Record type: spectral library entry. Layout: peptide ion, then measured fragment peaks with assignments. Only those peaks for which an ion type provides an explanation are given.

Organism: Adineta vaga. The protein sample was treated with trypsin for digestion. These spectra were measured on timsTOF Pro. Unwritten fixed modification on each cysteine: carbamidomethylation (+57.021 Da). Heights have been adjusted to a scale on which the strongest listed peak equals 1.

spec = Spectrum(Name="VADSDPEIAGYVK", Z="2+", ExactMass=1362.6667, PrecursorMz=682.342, peaks=[(227.102, 0.01, "int PE"), (246.182, 0.03, "y2"), (256.094, 0.02, "int ADS-H2O"), (274.106, 0.02, "int ADS"), (286.140, 0.10, "b3"), (292.132, 0.01, "int AGY"), (300.082, 0.07, "int DSD-H2O"), (318.096, 0.06, "int DSD"), (340.187, 0.03, "int PEI"), (345.176, 0.02, "a4"), (355.161, 0.02, "b4-H2O"), (373.175, 0.07, "b4"), (389.132, 0.10, "int ADSD"), (391.199, 0.02, "int AGYV"), (409.245, 0.05, "y3"), (411.226, 0.02, "int PEIA"), (438.746, 0.11, "y8²⁺"), (460.206, 0.02, "a5"), (466.267, 0.16, "y4"), (468.246, 0.02, "int PEIAG"), (470.189, 0.08, "b5-H2O"), (488.200, 0.21, "b5"), (496.260, 0.02, "y9²⁺"), (537.303, 0.25, "y5"), (588.282, 0.02, "y11-H2O²⁺"), (588.789, 0.02, "y11-H2O²⁺ 13C"), (631.311, 0.08, "int PEIAGY"), (650.389, 0.14, "y6"), (673.339, 0.04, "precursor-H2O²⁺"), (714.292, 0.03, "b7"), (779.433, 0.11, "y7"), (827.380, 0.03, "b8"), (876.484, 1.00, "y8"), (898.418, 0.02, "b9"), (955.437, 0.02, "b10"), (991.509, 0.17, "y9"), (1078.543, 0.18, "y10"), (1175.562, 0.02, "y11-H2O"), (1193.570, 0.26, "y11"), (1264.605, 0.15, "y12")])
P(correct): 99%